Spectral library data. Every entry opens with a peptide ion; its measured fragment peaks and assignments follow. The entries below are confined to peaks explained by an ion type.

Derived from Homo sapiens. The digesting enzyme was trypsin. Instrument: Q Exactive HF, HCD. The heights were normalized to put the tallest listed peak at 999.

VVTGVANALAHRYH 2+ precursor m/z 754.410
110.072 189 immonium H
156.077 346 y1
171.150 782 a2
199.145 568 b2
258.146 278 int VTG
319.141 133 y2
339.204 237 b4-18
357.214 466 b4
428.287 128 a5
456.284 153 b5
475.242 307 y3
526.768 182 y9^2+
604.822 168 y11^2+
612.301 464 y4
646.833 178 y12-17^2+
655.343 729 y12^2+
683.338 603 y5
704.878 152 y13^2+
712.398 124 b8
745.410 152 parent-18^2+
745.900 209 parent-17^2+
796.423 455 y6
867.463 313 y7
981.503 653 y8
1052.533 999 y9
1208.633 339 y11
1309.671 601 y12
Reliability: very strong, 99%

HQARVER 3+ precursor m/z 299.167
72.082 642 immonium V
84.045 101 immonium E-18
101.072 51 immonium Q
110.072 999 immonium H
112.088 163 immonium R-17
175.120 264 y1
304.162 56 y2
315.688 216 y5^2+
370.712 113 y6-18^2+
371.206 107 y6-17^2+
379.718 651 y6^2+
403.230 77 y3
Reliability: very strong, 98%

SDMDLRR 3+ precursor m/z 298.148
86.097 91 immonium L/I
88.040 40 immonium D
104.054 172 immonium M
112.088 82 immonium R-17
175.072 118 a2
175.119 198 y1
203.067 75 b2
214.143 49 y3-17^2+
219.081 111 int DM-28
222.656 999 y3^2+
247.075 50 int DM
280.170 107 y4^2+
314.192 37 y2-17
345.690 614 y5^2+
394.199 48 y6-18^2+
394.694 41 y6-17^2+
403.204 458 y6^2+
427.277 38 y3-17
542.308 133 y4-17
Reliability: very strong, 99%

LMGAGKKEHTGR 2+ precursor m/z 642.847
175.120 214 y1
186.124 191 int GK
217.138 579 a2
232.141 174 y2
245.133 185 b2
302.154 285 b3
333.188 140 y3
345.195 103 a4
373.191 69 b4
399.226 150 b8-18^2+
456.755 219 y8^2+
470.249 326 y4
492.274 240 y9^2+
520.785 999 y10^2+
558.313 93 b6
586.306 903 y11^2+
599.290 394 y5
633.843 301 parent-18^2+
634.340 328 parent-17^2+
727.388 607 y6
815.448 94 b8
855.476 129 y7
912.503 416 y8
983.544 99 y9
1040.562 790 y10
1171.599 70 y11
Reliability: very strong, 99%